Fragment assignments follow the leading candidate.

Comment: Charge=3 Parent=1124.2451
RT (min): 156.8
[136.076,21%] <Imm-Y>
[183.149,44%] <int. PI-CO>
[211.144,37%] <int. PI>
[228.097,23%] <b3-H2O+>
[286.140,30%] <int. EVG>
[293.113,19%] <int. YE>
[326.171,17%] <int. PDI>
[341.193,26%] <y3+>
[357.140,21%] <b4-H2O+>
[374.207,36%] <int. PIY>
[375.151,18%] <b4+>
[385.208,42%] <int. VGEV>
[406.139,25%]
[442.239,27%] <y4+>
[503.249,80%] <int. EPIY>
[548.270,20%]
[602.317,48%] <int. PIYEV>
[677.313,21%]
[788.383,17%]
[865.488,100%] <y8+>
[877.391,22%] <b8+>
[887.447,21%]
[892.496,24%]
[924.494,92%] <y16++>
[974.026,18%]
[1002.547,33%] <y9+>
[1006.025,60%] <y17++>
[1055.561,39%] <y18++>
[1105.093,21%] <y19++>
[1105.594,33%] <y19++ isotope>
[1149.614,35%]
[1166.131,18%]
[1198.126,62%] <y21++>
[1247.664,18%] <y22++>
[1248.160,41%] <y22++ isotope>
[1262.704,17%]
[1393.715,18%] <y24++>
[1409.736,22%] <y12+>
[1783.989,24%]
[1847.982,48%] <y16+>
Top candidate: ASSEPIYEVGEVVYPDIIMIYHPQVVTHGK
Probability: 90%
Calculated monoisotopic mass: 3369.6955 Da
Error: +5.3 ppm
Matched intensity: 82%
Backbone bonds with an ion: 13 of 29
Observed mass: 3369.713 Da

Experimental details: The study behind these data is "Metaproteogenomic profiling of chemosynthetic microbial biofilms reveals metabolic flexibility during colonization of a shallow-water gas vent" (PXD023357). Proteins were cut into peptides with trypsin.